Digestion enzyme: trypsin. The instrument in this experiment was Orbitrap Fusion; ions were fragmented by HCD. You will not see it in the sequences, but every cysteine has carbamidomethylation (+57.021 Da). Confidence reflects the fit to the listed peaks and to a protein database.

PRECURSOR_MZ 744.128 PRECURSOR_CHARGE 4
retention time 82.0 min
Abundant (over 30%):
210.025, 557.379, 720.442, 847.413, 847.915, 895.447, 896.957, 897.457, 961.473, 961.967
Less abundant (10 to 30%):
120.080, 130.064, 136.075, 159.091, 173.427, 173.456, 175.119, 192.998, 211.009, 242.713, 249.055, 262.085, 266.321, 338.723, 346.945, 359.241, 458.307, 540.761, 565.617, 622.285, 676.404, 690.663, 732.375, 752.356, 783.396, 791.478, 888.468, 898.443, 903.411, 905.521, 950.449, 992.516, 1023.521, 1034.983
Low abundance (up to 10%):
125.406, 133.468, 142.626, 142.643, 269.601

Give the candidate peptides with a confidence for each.
KSEHHLYKPQASSAEVEM[Oxidation]NAYVVLAR (prob. 0.99)

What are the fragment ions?
175.119  y1+
359.241  y3+
458.307  y4+
557.379  y5+
720.442  y6+
791.478  y7+
905.521  y8+
732.375  b6+
895.447  b7+
1023.521  b8+
847.413  b15++
896.957  b16++
961.473  b17++
1034.983  b18++
262.085  int(M[Oxidation]N)
136.075  Y immonium
847.915  b15++ M+1
897.457  b16++ M+1
961.967  b17++ M+1

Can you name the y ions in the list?
y1, y3, y4, y5, y6, y7 and y8.

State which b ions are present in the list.
b6, b7, b8, b15, b16, b17 and b18.